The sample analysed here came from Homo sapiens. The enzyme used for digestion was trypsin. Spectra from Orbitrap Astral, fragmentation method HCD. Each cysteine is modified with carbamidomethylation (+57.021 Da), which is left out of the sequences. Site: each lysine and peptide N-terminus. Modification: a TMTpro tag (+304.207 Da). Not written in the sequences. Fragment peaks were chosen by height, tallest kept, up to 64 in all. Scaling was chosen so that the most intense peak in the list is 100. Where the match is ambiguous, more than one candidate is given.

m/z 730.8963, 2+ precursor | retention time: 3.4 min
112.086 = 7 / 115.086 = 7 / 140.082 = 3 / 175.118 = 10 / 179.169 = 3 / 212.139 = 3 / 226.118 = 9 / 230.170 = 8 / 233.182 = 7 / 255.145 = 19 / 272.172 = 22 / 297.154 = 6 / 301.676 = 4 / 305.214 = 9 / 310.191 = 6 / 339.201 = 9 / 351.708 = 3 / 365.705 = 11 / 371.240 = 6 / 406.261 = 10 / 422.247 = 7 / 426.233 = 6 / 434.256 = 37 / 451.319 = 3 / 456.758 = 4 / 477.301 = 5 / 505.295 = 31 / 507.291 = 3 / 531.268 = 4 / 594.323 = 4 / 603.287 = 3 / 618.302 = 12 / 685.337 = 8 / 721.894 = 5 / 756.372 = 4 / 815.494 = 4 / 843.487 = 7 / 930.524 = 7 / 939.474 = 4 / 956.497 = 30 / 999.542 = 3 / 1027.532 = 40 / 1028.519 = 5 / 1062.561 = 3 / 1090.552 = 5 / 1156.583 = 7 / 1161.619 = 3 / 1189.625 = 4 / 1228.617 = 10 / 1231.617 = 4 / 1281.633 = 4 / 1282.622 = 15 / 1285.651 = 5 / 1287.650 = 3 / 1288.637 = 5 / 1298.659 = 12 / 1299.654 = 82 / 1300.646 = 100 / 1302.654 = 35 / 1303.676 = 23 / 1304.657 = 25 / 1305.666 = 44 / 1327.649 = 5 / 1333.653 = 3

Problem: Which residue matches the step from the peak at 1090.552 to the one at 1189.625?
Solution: The observed gap, 99.073, agrees with the residue mass of valine (V), 99.068.

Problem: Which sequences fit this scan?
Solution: EAPQISCVPR
Match probability: 0.99

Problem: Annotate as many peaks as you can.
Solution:
112.086: imm(R-17)
175.118: y1
255.145: y2-17
272.172: y2
297.154: int. APQ
305.214: tag ion
339.201: int. PQI
371.240: y3
406.261: a1
426.233: int. PQIS
434.256: b1
477.301: a2
505.295: b2
531.268: y4
618.302: y5
685.337: int. PQISCV
721.894: precursor-18^2+
815.494: a5
843.487: b5
930.524: b6
939.474: y8-17
956.497: y8
1027.532: y9
1062.561: a7
1090.552: b7
1161.619: a8
1189.625: b8

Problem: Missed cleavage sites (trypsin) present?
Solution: Count: 0.